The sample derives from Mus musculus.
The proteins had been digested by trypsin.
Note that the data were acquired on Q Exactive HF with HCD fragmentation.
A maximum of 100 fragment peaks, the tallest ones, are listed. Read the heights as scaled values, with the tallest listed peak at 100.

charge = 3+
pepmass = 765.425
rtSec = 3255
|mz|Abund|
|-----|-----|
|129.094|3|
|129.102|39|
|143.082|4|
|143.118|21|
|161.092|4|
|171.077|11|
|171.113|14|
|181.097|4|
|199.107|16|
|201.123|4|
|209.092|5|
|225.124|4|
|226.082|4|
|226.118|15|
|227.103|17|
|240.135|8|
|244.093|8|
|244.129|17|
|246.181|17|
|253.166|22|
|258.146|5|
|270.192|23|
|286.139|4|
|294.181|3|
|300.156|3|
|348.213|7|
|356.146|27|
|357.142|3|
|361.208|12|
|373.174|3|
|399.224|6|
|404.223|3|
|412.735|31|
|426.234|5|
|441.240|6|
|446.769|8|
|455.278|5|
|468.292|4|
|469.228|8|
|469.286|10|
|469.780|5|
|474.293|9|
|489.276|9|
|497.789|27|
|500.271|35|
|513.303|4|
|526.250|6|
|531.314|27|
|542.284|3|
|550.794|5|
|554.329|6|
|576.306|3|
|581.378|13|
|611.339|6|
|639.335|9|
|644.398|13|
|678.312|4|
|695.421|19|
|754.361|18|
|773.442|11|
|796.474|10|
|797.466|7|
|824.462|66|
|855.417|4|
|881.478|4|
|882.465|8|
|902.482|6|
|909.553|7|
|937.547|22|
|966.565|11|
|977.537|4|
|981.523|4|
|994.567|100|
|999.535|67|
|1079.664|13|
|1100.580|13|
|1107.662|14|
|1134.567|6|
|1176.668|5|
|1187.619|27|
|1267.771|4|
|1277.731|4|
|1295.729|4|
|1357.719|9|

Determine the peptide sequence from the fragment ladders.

A precursor at m/z 765.425 with charge 3+ means a neutral mass of 2293.253 Da.

The y-ion series, read from the C-terminus, with a start of 19.018 (water plus a proton):
y2 246.181: +227.163 = a mass that would fit K + V
y3 361.208: +115.027 = D
y4 474.293: +113.085 = L/I
y5 531.314: +57.021 = G
y6 644.398: +113.084 = L/I
y7 773.442: +129.044 = E
y8 902.482: +129.040 = E
y9 999.535: +97.053 = P
y10 1100.580: +101.045 = T
y11 1187.619: +87.039 = S
y13 1357.719: +170.100 = a mass that would fit A + V, or G + L/I
From the final y ion to the full peptide (MH+): 936.54 = a stretch of undetermined residues

Series: b; read from: N-terminus; start: a proton (1.007):
b2 270.192: +269.185 = a mass that would fit L/I + R
b4 468.292: +198.100 = a mass that would fit P + T
b5 581.378: +113.086 = L/I
b6 695.421: +114.043 = N
b7 824.462: +129.041 = E
b8 937.547: +113.085 = L/I
b9 994.567: +57.020 = G
b10 1107.662: +113.095 = L/I
b12 1295.729: +188.067 = a mass that would fit G + M, or S + T

The steps fix {269.185}{198.100}LNELGLSTPEELGLD{227.163}, where a mass stands for residues that they leave open. L = Leu or Ile.

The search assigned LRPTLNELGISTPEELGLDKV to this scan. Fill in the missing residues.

LR accounts for the 269.185 gap (calc. 269.185).
PT accounts for the 198.100 gap (calc. 198.100).
KV accounts for the 227.163 gap (calc. 227.163).
Calculated mass 2293.253 Da; observed 2293.253 Da.

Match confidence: very high, 99%
Fragment assignments:
ion	m/z
int LG-CO	143.12
int LG	171.11
int PT-H2O	181.10
int PT	199.11
int IS	201.12
int PE-H2O	209.09
int NE-H2O	226.08
int PE	227.10
int GIS-H2O	240.14
int NE	244.09
int DK	244.13
y2	246.18
b2-NH3	253.17
int GIS	258.15
b2	270.19
int STP	286.14
int ELG	300.16
b6²⁺	348.21
int PEE	356.15
y3	361.21
int ISTP	399.22
b7-NH3²⁺	404.22
b7²⁺	412.74
int PTLN	426.23
b4	468.29
int PEEL	469.23
y4	474.29
b9-NH3²⁺	489.28
b9²⁺	497.79
y9²⁺	500.27
y5-H2O	513.30
int PEELG	526.25
y5	531.31
y10-NH3²⁺	542.28
y10²⁺	550.79
b10²⁺	554.33
b5	581.38
int PEELGL	639.34
y6	644.40
b6	695.42
y7	773.44
b7	824.46
y8	902.48
a8	909.55
b8	937.55
b9-NH3	977.54
y9-H2O	981.52
b9	994.57
y9	999.54
y10	1100.58
b10	1107.66
b11-H2O	1176.67
y11	1187.62
b12-H2O	1277.73
b12	1295.73
y13	1357.72